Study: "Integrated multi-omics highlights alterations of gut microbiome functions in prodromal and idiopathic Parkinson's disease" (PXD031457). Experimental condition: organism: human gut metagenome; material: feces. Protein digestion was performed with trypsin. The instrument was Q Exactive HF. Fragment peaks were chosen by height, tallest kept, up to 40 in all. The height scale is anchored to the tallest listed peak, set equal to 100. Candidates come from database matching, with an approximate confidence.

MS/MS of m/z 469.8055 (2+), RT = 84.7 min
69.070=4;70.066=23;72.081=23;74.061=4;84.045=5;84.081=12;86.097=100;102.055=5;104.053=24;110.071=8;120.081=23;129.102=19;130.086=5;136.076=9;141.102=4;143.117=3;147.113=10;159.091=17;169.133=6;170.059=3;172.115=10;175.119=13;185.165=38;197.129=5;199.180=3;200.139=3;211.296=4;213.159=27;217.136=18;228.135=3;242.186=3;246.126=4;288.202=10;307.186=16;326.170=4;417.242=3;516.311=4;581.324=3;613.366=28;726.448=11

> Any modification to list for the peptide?
No, none to report.

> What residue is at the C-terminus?
Arginine (R).

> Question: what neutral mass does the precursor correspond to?
Multiplying (m/z − 1.00728) by 2 gives a neutral mass of 937.596 Da.

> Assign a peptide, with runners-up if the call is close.
IVIPVEIR
Certainty: 0.99
Runners-up: nothing close

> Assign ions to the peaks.
70.066	immonium P
72.081	immonium V
84.045	immonium E-H2O
86.097	immonium L/I
102.055	immonium E
169.133	internal PV-CO
175.119	y1
185.165	a2
197.129	internal PV
213.159	b2
288.202	y2
307.186	y5(2+)
326.170	internal PVE
417.242	y3
516.311	y4
613.366	y5
726.448	y6

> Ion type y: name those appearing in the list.
y1, y2, y3, y4, y5 and y6.

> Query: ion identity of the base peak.
The signal at m/z 86.097 is annotated immonium L/I: the immonium ion of leucine or isoleucine.

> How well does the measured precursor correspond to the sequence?
m/z calculated: 469.8053. Resulting error: +0.4 ppm.